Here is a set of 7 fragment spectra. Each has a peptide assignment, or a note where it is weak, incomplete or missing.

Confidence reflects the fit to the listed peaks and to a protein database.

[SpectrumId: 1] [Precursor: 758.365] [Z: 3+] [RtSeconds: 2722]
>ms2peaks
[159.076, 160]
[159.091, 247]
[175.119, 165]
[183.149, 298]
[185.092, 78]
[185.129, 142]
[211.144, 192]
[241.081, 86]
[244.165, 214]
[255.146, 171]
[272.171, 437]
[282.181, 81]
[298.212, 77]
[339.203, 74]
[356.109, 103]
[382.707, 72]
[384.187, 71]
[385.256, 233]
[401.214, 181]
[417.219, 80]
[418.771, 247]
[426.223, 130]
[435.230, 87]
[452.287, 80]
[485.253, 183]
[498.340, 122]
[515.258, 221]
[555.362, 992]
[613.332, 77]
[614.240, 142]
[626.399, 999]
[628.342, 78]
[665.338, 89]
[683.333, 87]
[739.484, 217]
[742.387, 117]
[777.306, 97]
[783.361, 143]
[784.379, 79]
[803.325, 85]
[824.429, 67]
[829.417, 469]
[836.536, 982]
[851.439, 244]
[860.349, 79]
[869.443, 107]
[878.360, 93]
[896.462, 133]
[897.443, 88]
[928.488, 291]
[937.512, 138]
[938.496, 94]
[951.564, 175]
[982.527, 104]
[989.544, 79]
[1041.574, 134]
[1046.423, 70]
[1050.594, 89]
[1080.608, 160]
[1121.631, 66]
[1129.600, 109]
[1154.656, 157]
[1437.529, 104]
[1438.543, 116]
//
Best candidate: SPNE(+57.02)EYTWEEDPLAGIIPR (prob. 35%); alternatively SPNEE(+57.02)YTWEEDPLAGIIPR (prob. 35%); alternatively (+57.02)-SPNEEYTWEEDPLAGIIPR (prob. 5%)
Explained peaks, assuming the first:
- y6, 626.399
- y5, 555.362
- y8, 836.536
- y2, 272.171
- PL-CO internal, 183.149
- imm. W, 159.091
- y8^2, 418.771
- y3, 385.256
- y7, 739.484
- PL internal, 211.144
- y9, 951.564
- y2-NH3, 255.146
- y1, 175.119
- y10, 1080.608
- LA internal, 185.129
- b5, 614.240
- y4, 498.340
- b6, 777.306
- b7, 878.360
- PLA internal, 282.181
- PLAGI internal, 452.287
- b7-H2O, 860.349
- b2, 185.092
- PLAG internal, 339.203
- b8-H2O, 1046.423

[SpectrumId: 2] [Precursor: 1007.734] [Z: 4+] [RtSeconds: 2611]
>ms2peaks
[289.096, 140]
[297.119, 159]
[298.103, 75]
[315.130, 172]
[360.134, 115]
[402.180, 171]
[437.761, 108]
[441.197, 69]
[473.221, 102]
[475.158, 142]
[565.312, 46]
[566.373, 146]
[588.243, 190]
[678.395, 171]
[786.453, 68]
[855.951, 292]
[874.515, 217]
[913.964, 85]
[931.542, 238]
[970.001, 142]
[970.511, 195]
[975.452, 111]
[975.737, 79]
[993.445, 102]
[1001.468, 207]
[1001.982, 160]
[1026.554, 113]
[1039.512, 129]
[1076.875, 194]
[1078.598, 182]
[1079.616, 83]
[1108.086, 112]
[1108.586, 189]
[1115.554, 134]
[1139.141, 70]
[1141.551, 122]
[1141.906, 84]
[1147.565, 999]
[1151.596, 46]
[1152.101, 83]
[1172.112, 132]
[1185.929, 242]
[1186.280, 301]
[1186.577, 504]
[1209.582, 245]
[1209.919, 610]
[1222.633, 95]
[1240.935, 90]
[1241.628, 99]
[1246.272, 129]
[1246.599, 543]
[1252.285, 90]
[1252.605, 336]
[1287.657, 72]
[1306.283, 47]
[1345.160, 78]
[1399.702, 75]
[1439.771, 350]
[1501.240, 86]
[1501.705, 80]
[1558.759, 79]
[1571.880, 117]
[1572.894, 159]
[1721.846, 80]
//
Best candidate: LC(+57.02)QADPDLDSDKD(-18.01)ETGAYLIDRDPTYFGPVLNYLR (prob. 35%); alternatively LC(+57.02)QADPDLD(-18.01)SDKDETGAYLIDRDPTYFGPVLNYLR (prob. 15%); alternatively LC(+57.02)QADPDLDSD(-18.01)KDETGAYLIDRDPTYFGPVLNYLR (prob. 15%); alternatively LC(+57.02)QADPD(-18.01)LDSDKDETGAYLIDRDPTYFGPVLNYLR (prob. 15%)
Explained peaks, assuming the first:
- y30^3, 1147.565
- y32^3 13C, 1209.919
- y12, 1439.771
- y14^2, 855.951
- y32^3, 1209.582
- y8, 931.542
- y7, 874.515
- y16^2 13C, 970.511
- y28^3, 1076.875
- b5, 588.243
- y18^2 13C, 1108.586
- y9, 1078.598
- QAD internal, 315.130
- b3, 402.180
- y5, 678.395
- y16^2, 970.001
- C(+57.02)QAD internal, 475.158
- y20^2, 1172.112
- C(+57.02)QA internal, 360.134
- y17^2, 1026.554
- y18^2, 1108.086
- y7^2, 437.761
- b4, 473.221
- y21^2, 1222.633
- y33^3, 1252.285
- y24^2, 1399.702
- DPDL internal, 441.197
- y4, 565.312

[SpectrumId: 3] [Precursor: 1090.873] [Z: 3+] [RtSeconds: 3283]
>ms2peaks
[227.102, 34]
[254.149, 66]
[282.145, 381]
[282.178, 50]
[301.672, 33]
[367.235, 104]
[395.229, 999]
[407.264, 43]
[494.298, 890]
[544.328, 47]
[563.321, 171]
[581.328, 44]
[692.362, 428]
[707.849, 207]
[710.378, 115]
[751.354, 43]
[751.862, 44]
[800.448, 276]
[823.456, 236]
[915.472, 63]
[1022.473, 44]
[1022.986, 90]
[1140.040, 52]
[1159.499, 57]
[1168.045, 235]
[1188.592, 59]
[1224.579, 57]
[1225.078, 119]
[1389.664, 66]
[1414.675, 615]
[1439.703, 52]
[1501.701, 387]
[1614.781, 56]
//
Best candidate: AD(-18.01)IIVSELLGSFADNELSPEC(+57.02)LDGAQHFLK (prob. 85%)
Cleavages seen: 16 of 29
Residues the ladder does not order: A1-I3, G10-F12, A13-E16, P19-E20, C21-L22, G24-Q26, F28-K30
Explained peaks:
- b4, 395.229
- b5, 494.298
- y12, 1414.675
- b7-H2O, 692.362
- y13, 1501.701
- b3, 282.145
- y7, 800.448
- b8, 823.456
- y21^2, 1168.045
- y12^2, 707.849
- b6-H2O, 563.321
- y22^2 13C, 1225.078
- b7, 710.378
- a4, 367.235
- a3, 254.149
- y8, 915.472
- y10, 1188.592
- y22^2, 1224.579
- y14, 1614.781
- y4, 544.328
- y18^2, 1022.473
- y13^2 13C, 751.862
- b6, 581.328
- y3, 407.264
- y13^2, 751.354
- PE internal, 227.102

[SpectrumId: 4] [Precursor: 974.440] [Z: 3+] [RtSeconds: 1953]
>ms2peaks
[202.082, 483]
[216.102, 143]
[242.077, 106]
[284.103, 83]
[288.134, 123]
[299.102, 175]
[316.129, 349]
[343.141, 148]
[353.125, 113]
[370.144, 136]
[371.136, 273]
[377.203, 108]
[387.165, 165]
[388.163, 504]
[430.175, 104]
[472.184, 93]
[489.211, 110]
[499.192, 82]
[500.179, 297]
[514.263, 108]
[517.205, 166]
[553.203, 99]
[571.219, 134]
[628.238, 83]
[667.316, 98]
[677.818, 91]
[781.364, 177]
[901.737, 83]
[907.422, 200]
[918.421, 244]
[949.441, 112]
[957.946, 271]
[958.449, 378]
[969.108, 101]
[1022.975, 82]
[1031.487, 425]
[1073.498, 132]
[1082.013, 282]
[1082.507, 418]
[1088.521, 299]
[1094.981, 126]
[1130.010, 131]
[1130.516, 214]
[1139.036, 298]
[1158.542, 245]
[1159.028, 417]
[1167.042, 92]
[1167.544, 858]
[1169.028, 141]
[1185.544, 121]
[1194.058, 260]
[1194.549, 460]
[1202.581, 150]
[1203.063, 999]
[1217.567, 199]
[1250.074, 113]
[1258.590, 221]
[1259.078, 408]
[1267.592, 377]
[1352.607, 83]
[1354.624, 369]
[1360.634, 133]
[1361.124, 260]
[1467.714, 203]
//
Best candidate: SNWEAGNTFTC(+57.02)SVLHEGLHNH(+15.99)HTEK (prob. 70%)
Explained peaks:
- y21^2, 1203.063
- y20^2, 1167.544
- b3, 388.163
- b2, 202.082
- y21-NH3^2, 1194.549
- y8, 1031.487
- y18^2 13C, 1082.507
- y20-NH3^2, 1159.028
- y22-NH3^2, 1259.078
- y16^2 13C, 958.449
- y22^2, 1267.592
- y11, 1354.624
- WE internal, 316.129
- y9, 1088.521
- y19^2, 1139.036
- b4-NH3, 500.179
- y18^2, 1082.013
- b3-NH3, 371.136
- y16^2, 957.946
- y21-H2O^2, 1194.058
- y20-H2O^2, 1158.542
- y7, 918.421
- y22-H2O^2, 1258.590
- y19-NH3^2, 1130.516
- y12, 1467.714
- y15^2, 907.422
- y10, 1217.567
- y6, 781.364
- b4, 517.205
- WEA internal, 387.165
- b3-H2O, 370.144
- b5-NH3, 571.219
- y23^2, 1360.634
- y18-NH3^2, 1073.498
- y19-H2O^2, 1130.010
- WE-CO internal, 288.134
- y16-NH3^2, 949.441
- a4, 489.211
- y3, 377.203
- y4, 514.263
- NWE internal, 430.175
- y5, 667.316
- y11^2, 677.818
- b6-NH3, 628.238
- y17-NH3^2, 1022.975
- b4-H2O, 499.192

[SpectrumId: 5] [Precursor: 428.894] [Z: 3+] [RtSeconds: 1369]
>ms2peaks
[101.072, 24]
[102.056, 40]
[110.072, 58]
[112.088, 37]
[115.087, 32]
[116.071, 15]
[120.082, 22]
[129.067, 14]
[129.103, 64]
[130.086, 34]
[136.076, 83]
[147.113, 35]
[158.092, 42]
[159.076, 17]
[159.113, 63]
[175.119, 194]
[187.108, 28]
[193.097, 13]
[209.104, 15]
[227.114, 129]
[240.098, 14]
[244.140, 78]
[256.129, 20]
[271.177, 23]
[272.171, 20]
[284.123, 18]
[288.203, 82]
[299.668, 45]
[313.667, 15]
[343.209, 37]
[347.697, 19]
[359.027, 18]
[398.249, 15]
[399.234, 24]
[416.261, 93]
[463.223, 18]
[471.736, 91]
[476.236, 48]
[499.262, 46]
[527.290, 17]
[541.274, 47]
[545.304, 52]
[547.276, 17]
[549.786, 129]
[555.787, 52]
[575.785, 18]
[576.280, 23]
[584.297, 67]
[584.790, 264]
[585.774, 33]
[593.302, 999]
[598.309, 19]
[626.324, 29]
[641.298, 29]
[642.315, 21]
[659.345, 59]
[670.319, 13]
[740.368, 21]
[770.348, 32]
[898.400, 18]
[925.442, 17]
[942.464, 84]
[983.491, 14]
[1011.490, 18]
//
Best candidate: VSRPE(+57.02)NEQLR (prob. 75%)
Explained peaks:
- y9^2, 593.302
- y9-NH3^2, 584.790
- y1, 175.119
- y8^2, 549.786
- y3, 416.261
- y7^2, 471.736
- y7, 942.464
- y2, 288.203
- SR internal, 244.140
- y9-H2O^2, 584.297
- a2, 159.113
- y5, 659.345
- y4, 545.304
- y8-NH3^2, 541.274
- y1-NH3, 158.092
- imm. E, 102.056
- b3, 343.209
- imm. R-NH3, 112.088
- b5, 626.324
- b2, 187.108
- y3-NH3, 399.234
- imm. Q, 101.072
- y2-NH3, 271.177
- b6, 740.368
- y5-NH3, 642.315
- PE(+57.02)-CO internal, 256.129
- y7-NH3^2, 463.223
- PE(+57.02) internal, 284.123
- y4-H2O, 527.290
- y7-NH3, 925.442
- b5^2, 313.667
- y3-H2O, 398.249

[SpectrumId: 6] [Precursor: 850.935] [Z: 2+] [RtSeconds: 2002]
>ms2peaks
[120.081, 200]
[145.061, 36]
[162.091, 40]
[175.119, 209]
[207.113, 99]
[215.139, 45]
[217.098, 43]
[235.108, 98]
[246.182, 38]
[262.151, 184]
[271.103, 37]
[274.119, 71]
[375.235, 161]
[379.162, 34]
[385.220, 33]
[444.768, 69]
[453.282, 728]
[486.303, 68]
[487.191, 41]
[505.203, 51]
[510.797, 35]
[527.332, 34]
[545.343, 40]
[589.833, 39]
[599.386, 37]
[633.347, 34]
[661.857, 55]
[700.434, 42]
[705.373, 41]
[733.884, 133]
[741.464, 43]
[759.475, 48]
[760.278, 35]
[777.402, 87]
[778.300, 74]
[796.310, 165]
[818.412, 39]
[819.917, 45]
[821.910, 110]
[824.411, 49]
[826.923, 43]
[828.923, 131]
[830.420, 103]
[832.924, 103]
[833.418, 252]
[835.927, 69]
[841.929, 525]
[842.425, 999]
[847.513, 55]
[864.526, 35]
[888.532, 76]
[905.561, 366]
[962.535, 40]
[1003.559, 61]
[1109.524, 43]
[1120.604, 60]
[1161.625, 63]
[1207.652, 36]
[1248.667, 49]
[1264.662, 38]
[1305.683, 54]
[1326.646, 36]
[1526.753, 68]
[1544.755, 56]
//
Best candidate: FSGSGAGTD(+57.02)FTLKISR (prob. 50%)
Explained peaks:
- prec-NH3^2, 842.425
- prec-H2O^2, 841.929
- y1, 175.119
- imm. F, 120.081
- y2, 262.151
- y3, 375.235
- y14^2, 733.884
- a2, 207.113
- b2, 235.108
- y15^2, 777.402
- b3-H2O, 274.119
- b15, 1526.753
- y4-NH3, 486.303
- y9-NH3, 1120.604
- y12^2, 661.857
- y7-NH3, 847.513
- y12-NH3, 1305.683
- y11-NH3, 1248.667
- TL internal, 215.139
- b2-H2O, 217.098
- y6-NH3, 700.434
- y13^2, 705.373
- y5-NH3, 599.386
- SG internal, 145.061
- y7, 864.526
- y11^2, 633.347
- b4, 379.162

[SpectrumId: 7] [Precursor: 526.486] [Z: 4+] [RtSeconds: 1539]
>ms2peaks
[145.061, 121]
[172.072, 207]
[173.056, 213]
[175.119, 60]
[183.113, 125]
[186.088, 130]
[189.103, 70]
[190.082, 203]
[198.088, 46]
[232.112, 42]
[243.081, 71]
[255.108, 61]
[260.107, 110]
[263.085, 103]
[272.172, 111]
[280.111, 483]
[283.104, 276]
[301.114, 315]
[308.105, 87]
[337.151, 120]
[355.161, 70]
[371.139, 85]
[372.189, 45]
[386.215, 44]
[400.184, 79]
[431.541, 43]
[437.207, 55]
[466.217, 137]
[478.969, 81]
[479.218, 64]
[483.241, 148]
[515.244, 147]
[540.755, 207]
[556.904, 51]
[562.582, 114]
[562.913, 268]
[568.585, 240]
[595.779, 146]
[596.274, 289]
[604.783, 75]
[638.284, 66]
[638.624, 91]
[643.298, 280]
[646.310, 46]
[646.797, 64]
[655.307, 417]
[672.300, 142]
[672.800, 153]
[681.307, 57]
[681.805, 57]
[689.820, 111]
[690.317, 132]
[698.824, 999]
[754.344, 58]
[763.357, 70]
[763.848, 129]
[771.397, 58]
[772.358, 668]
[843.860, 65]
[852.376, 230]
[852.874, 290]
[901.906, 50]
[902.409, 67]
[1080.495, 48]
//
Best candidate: none found

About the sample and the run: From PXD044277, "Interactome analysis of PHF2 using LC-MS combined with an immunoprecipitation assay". Source species: Homo sapiens. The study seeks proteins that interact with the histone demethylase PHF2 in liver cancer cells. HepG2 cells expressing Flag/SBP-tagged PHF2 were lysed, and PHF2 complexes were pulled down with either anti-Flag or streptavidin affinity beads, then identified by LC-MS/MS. HepG2 cells transfected with Flag/SBP-PHF2; anti-Flag or streptavidin affinity pull-down; SDS-PAGE, in-gel reduction, alkylation and trypsin digestion; nanoLC (Easy nLC-1000) Q Exactive, data-dependent top-20 MS/MS, 70 min gradient. Sample details: strain: HepG2; material: cells; genotype: overexpression of Flag/SBP-tagged PHF2; extract: anti-Flag affinity pull-down; treatment: bait: Flag/SBP-PHF2. Cleavage enzyme: trypsin. Acquisition details: instrument Q Exactive, fragmentation HCD.